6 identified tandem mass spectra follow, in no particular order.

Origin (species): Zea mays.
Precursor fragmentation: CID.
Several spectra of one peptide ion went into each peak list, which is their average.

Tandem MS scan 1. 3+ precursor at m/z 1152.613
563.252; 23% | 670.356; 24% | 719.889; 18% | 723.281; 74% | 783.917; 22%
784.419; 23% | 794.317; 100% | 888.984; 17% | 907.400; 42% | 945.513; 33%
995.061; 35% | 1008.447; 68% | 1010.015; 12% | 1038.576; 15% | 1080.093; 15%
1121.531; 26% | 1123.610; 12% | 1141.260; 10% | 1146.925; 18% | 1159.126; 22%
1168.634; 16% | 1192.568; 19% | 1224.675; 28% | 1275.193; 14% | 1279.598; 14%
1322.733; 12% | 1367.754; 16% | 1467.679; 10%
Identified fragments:
563.252: y4
723.281: y5 +C[+57.0215]
794.317: y6 +A
907.400: y7 +L
1008.447: y8 +T
1121.531: y9 +I
1192.568: y10 +A
1279.598: y11 +S
1467.679: y13 +ST
670.356: b12(2+)
719.889: b13(2+) +V
783.917: b14(2+) +Q
888.984: b16(2+) +PL
995.061: b18(2+) +LV
1038.576: b19(2+) +S
1224.675: b23(2+)
1275.193: b24(2+) +T
1080.093: b20-18(2+)
1123.610: b21-18(2+)
1159.126: b22-18(2+)
1322.733: b25-18(2+)
1146.925: precursor-17(3+)
784.419: b14(2+) M+1
Sequence: KGQITNILEENVVQPLLVSTSAITLAC[+57.0215]EC[+57.0215]VR (0.99)
Calculated monoisotopic mass: 3454.8164 Da

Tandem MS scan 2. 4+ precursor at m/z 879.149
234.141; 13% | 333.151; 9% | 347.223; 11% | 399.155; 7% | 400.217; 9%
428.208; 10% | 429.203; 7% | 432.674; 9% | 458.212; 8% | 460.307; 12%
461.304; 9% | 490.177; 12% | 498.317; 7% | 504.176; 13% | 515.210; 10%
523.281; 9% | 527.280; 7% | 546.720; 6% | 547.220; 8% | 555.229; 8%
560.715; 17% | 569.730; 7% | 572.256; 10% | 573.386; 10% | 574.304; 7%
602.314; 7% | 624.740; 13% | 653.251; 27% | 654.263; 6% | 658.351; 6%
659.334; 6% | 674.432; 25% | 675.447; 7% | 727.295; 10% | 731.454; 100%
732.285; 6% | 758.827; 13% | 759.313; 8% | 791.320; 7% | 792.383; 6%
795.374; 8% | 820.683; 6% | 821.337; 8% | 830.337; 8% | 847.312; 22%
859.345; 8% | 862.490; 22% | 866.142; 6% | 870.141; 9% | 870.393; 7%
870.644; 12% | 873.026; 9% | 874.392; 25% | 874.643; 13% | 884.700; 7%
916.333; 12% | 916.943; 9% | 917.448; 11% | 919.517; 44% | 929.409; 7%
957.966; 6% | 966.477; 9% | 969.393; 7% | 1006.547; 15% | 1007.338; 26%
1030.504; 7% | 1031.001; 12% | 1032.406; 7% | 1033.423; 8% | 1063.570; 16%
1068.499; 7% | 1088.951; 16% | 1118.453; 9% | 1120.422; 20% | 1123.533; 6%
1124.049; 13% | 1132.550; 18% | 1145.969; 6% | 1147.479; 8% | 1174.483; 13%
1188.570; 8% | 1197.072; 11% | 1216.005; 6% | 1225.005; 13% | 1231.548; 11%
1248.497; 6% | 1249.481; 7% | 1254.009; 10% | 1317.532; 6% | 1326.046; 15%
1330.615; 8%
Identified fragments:
234.141: y2 +SK
347.223: y3 +I
460.307: y4 +L
573.386: y5 +L
674.432: y6 +T
731.454: y7 +G
862.490: y8 +M
919.517: y9 +G
1006.547: y10 +S
1063.570: y11 +G
916.943: y19(2+)
966.477: y20(2+) +V
1031.001: y21(2+) +Q[+0.9840]
458.212: b4
572.256: b5 +N
732.285: b6 +C[+57.0215]
847.312: b7 +D
1007.338: b8 +C[+57.0215]
504.176: b8(2+)
1120.422: b9 +L
560.715: b9(2+)
1249.481: b10 +Q[+0.9840]
1118.453: b19(2+)
884.700: b25(3+)
523.281: y11-18(2+)
574.304: y12-17(2+)
602.314: y13-18(2+)
659.334: y15-18(2+)
957.966: y20-17(2+)
1124.049: y23-18(2+)
1188.570: y24-18(2+)
555.229: b5-17
1317.532: b25-18(2+)
874.643: precursor-18(4+)
675.447: y6 M+1
917.448: y19(2+) M+1
Sequence: KEAENC[+57.0215]DC[+57.0215]LQ[+0.9840]GFQ[+0.9840]VC[+57.0215]HSLGGGTGSGMGTLLISK (0.99)
Calculated monoisotopic mass: 3512.5680 Da

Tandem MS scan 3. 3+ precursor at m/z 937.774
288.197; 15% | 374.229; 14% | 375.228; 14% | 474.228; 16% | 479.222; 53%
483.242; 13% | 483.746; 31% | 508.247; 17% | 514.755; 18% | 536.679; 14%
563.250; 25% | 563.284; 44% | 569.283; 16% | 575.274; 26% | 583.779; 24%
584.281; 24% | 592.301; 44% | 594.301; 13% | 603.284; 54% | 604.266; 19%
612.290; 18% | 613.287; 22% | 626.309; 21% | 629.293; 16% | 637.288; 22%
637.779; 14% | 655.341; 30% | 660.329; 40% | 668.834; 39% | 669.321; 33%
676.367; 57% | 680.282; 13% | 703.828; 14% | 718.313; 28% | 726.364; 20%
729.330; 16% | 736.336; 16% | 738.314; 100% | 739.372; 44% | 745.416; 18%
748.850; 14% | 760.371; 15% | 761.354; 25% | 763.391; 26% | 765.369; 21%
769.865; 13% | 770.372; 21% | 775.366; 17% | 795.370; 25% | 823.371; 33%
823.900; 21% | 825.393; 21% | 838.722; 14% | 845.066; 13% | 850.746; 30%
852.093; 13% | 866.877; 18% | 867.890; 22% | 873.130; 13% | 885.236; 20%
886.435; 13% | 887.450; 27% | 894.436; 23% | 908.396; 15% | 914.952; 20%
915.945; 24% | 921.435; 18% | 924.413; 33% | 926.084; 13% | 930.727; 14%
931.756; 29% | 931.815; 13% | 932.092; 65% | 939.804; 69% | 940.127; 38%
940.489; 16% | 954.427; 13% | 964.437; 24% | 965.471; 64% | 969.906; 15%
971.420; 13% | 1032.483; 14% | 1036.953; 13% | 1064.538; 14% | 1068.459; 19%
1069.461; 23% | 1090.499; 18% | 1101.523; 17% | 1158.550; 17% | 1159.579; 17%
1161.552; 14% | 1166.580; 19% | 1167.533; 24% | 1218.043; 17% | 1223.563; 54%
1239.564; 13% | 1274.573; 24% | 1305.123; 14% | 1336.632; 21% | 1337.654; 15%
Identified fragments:
479.222: y4
592.301: y5 +I
739.372: y6 +F
886.435: y7 +F
1101.523: y9 +SQ
1158.550: y10 +G
637.288: y11(2+) +N[+0.9840]
738.314: y13(2+) +N[+0.9840]S
823.371: y15(2+) +GI
866.877: y16(2+) +S
1068.459: y20(2+)
563.284: b6
676.367: b7 +L
763.391: b8 +S
894.436: b9 +M
965.471: b10 +A
483.242: b10(2+)
583.779: b12(2+) +NS
1223.563: b13 +G
612.290: b13(2+)
1336.632: b14 +I
668.834: b14(2+)
769.865: b16(2+) +N[+0.9840]S
1036.953: b21(2+)
575.274: y5-17
474.228: b10-18(2+)
603.284: b13-18(2+)
660.329: b14-17(2+)
761.354: b16-17(2+)
954.427: b20-18(2+)
931.756: precursor-18(3+)
932.092: precursor-17(3+)
584.281: b12(2+) M+1
637.779: y11(2+) M+1
770.372: b16(2+) M+1
1337.654: b14 M+1
Sequence: HTGPGLLSMANSGIN[+0.9840]SN[+0.9840]GSQFFITC[+57.0215]AK (0.95)
Calculated monoisotopic mass: 2810.3004 Da

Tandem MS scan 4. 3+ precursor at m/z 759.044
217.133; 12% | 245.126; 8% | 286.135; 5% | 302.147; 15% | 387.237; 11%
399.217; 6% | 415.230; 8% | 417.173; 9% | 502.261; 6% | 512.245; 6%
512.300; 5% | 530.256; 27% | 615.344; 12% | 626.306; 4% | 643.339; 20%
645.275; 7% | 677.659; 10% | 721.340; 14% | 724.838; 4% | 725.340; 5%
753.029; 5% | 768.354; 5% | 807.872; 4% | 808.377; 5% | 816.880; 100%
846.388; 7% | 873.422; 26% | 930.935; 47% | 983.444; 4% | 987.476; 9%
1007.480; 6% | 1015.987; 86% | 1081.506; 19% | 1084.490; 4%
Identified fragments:
626.306: y6
846.388: y8 +GY
983.444: y9 +H
1084.490: y10 +T
724.838: y14(2+)
768.354: y15(2+) +S
816.880: y16(2+) +P
873.422: y17(2+) +L
930.935: y18(2+) +D
987.476: y19(2+) +L
1015.987: y20(2+) +G
677.659: y20(3+)
1081.506: y21(2+) +M
721.340: y21(3+)
245.126: b2 +IM
302.147: b3 +G
415.230: b4 +L
530.256: b5 +D
643.339: b6 +L
807.872: y16-18(2+)
1007.480: y20-17(2+)
512.245: b5-18
217.133: a2
387.237: a4
502.261: a5
615.344: a6
753.029: precursor-18(3+)
286.135: int. GLD
399.217: int. GLDL
417.173: int. MGLD
725.340: y14(2+) M+1
808.377: y16-18(2+) M+1
Sequence: IMGLDLPSGGHLTHGYYTASGK (0.99)
Calculated monoisotopic mass: 2274.1103 Da

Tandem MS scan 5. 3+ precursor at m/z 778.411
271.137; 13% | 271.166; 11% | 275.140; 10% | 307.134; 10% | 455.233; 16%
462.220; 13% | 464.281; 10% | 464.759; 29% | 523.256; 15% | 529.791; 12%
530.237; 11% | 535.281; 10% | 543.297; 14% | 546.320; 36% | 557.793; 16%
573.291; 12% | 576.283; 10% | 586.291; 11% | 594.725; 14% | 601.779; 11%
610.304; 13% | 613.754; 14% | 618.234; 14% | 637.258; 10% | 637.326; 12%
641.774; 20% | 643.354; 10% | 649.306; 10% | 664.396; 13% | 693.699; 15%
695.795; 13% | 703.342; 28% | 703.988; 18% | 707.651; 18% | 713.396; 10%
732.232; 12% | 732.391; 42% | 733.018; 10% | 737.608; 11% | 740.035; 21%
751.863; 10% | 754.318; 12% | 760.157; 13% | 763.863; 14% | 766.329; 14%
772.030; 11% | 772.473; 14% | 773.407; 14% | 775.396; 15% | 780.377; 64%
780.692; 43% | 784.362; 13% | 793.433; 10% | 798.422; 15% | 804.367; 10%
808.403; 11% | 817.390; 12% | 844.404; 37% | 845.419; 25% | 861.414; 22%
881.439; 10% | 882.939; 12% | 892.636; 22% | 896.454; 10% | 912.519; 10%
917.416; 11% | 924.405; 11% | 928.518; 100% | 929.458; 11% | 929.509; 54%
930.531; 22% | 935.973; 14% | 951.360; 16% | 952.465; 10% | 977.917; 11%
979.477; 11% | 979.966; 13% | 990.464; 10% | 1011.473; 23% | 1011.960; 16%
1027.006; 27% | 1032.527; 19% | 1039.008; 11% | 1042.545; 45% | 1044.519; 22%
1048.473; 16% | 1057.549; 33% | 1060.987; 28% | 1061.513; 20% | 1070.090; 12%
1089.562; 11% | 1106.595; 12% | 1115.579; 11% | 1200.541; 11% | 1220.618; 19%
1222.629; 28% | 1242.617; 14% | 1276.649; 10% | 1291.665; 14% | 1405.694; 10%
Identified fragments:
546.320: y6
732.391: y7 +W
928.518: y9 +PV
464.759: y9(2+)
1057.549: y10 +E
1220.618: y11 +Y
1291.665: y12 +A
543.297: b4
844.404: b7 +SN[+0.9840]V
1042.545: b9 +VV
1276.649: b11 +AY
1405.694: b12 +E
703.342: b12(2+)
751.863: b13(2+) +P
637.326: y12-18(2+)
979.966: y18-18(2+)
845.419: b7 M+1
929.509: y9 M+1
Sequence: IKDWSN[+0.9840]VVVAYEPVWAIGTGK (0.90)
Calculated monoisotopic mass: 2332.2103 Da; Protein: Triosephosphate isomerase, cytosolic (P12863); Protein's organism: Zea mays

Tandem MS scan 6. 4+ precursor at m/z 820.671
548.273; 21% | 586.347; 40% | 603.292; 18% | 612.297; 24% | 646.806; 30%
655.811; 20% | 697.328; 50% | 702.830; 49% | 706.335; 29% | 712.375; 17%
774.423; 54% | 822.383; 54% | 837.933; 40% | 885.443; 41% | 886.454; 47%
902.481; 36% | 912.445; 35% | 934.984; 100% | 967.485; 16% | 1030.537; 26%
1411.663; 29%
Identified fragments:
586.347: y5
774.423: y7 +TS
902.481: y8 +Q
1030.537: y9 +Q
837.933: y15(2+)
886.454: y16(2+) +P
934.984: y17(2+) +P
548.273: b10(2+)
612.297: b11(2+) +Q
655.811: b12(2+) +S
1411.663: b13 +T
706.335: b13(2+)
603.292: b11-18(2+)
646.806: b12-18(2+)
697.328: b13-18(2+)
Sequence: IQRPEASEPSQSTPPPPPPQQQQTSPLQTK (0.90)
Calculated monoisotopic mass: 3278.6531 Da